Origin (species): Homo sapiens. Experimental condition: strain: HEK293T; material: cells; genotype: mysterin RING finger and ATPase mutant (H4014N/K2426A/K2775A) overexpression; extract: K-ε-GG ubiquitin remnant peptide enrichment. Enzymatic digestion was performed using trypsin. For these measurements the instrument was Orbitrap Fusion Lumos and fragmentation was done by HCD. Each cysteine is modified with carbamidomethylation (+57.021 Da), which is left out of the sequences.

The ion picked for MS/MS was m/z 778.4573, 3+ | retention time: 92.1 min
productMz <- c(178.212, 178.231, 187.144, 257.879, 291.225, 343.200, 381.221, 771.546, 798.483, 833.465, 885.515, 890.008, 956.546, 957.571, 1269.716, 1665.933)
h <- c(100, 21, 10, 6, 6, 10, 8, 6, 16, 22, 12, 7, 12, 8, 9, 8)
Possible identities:
- TLQVLLPDLAAK[GG]ASPAASALIR (90%)
Matched intensity: 41%; Backbone bonds with an ion: 7 of 21; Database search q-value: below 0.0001; Taxon: Homo sapiens; Observed mass: 2332.350 Da; Residues whose order the peaks leave open: T1-Q3, V4-L5, P7-A10, A11-K12, P15-R22
Peak assignments: 187.144 is a2, 343.200 is b3, 798.483 is y8, 833.465 is y16++, 885.515 is y9, 890.008 is y17++, 956.546 is y10, 1269.716 is y12, 1665.933 is y16